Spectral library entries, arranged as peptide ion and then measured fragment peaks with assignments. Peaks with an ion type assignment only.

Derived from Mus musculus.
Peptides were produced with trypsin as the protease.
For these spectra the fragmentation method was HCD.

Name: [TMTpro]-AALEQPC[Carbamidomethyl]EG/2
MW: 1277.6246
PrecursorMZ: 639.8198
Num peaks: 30
187.071 80 y2-18
226.118 46 int(QP)
230.096 182 int(PC[Carbamidomethyl]-28)
240.098 34 int(EQ-18)
243.134 11 int(LE)
258.090 389 int(PC[Carbamidomethyl])
258.109 19 int(EQ)
262.086 21 int(C[Carbamidomethyl]E-28)
290.080 89 int(C[Carbamidomethyl]E)
305.214 17 whole tag
347.102 44 y3-18
348.256 16 a1
365.112 112 y3
369.122 21 int(PC[Carbamidomethyl]E-18)
376.251 117 b1
387.133 180 int(PC[Carbamidomethyl]E)
419.293 11 a2
444.154 29 y4-18
447.288 232 b2
462.165 401 y4
532.377 25 a3
560.372 345 b3
572.213 29 y5-18
661.420 40 a4
689.415 506 b4
789.479 133 a5
799.463 26 b5-18
817.473 999 b5
1046.561 12 a7
1074.556 24 b7
Posterior probability: 99%

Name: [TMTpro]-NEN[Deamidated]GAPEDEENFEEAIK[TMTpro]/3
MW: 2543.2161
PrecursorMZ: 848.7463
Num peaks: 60
120.081 147 Imm-F
199.107 26 int(PE-28)
201.086 14 int(EA)
226.082 21 int(EN-18)
227.102 51 int(PE)
231.097 15 int(EE-28)
234.124 42 int(NF-28)
241.082 49 int(EE-18)
244.093 26 int(EN)
245.077 36 int(EN[Deamidated])
249.123 25 int(FE-28)
259.092 57 int(EE)
262.118 39 int(NF)
277.118 58 int(FE)
305.214 36 whole tag
312.118 13 int(EEA-18)
330.129 29 int(EEA)
342.129 138 int(PED)
356.108 17 int(EDE-18)
373.150 14 int(ENF-18)
374.118 23 int(EDE)
391.161 38 int(ENF)
406.161 42 int(FEE)
419.257 61 b1
451.320 836 y1
471.172 96 int(PEDE)
477.198 22 int(FEEA)
488.162 16 int(DEEN)
520.205 25 int(EENF)
520.305 11 a2
548.299 101 b2
564.404 446 y2
600.215 99 int(PEDEE)
635.441 311 y3
663.326 175 b3
714.256 107 int(PEDEEN)
720.347 184 b4
746.473 44 y4-18
763.390 120 a5
764.483 210 y4
773.374 80 b5-18
791.385 999 b5
875.514 33 y5-18
888.440 11 b6
893.526 151 y5
989.483 12 a7
1017.479 168 b7
1040.593 45 y6
1114.496 11 b8-18
1132.507 131 b8
1154.638 27 y7
1261.551 111 b9
1362.601 13 a10
1363.606 14 a10 isotope
1372.586 19 b10-18
1390.594 158 b10
1486.632 12 b11-18
1487.619 21 b11-17
1504.636 95 b11
1651.703 35 b12
Posterior probability: 99%

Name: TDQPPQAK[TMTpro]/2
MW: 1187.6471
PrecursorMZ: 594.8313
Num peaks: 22
189.087 15 a2
195.113 17 int(PP)
198.123 12 int(QP-28)
217.082 39 b2
226.118 46 int(QP)
244.093 14 int(DQ)
297.155 10 int(PQA)
323.171 28 int(QPP)
327.130 15 b3-18
345.140 48 b3
365.724 33 y4-17^2+
374.238 189 y4^2+
394.208 12 int(PPQA)
422.763 999 y5^2+
442.193 18 b4
451.320 122 y1
522.357 145 y2
633.389 30 y3-17
650.415 54 y3
747.468 330 y4
844.521 183 y5
955.553 10 y6-17
Posterior probability: 99%